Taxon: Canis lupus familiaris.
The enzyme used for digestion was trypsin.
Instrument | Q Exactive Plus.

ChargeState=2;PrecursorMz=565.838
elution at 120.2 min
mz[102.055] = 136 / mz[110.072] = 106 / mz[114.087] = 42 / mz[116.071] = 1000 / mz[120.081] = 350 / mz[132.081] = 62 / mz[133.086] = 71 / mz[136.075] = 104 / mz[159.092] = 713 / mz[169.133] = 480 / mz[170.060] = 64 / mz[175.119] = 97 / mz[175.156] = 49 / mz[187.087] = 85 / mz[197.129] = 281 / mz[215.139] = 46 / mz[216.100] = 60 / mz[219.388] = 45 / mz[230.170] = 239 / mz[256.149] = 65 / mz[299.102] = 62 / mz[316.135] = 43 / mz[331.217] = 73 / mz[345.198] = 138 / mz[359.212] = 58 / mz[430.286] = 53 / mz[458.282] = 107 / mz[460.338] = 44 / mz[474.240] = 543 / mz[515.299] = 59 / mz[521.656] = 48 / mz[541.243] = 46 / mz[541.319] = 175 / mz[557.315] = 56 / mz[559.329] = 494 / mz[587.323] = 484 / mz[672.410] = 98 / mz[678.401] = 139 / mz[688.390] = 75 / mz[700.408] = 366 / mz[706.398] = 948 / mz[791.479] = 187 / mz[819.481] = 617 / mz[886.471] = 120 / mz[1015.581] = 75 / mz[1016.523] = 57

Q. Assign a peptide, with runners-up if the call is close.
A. (tmt)-DLTFLPVP
Probability correct: 99%

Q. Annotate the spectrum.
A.
- 116.071: y1
- 706.398: b4
- 819.481: b5
- 559.329: b3
- 120.081: F immonium
- 197.129: y2-H2O
- 230.170: tag ion
- 541.319: b3-H2O
- 678.401: a4
- 345.198: b1
- 458.282: b2
- 688.390: b4-H2O
- 430.286: a2
- 215.139: y2

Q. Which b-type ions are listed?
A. b1, b2, b3, b4 and b5.

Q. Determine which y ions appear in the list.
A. y1 and y2.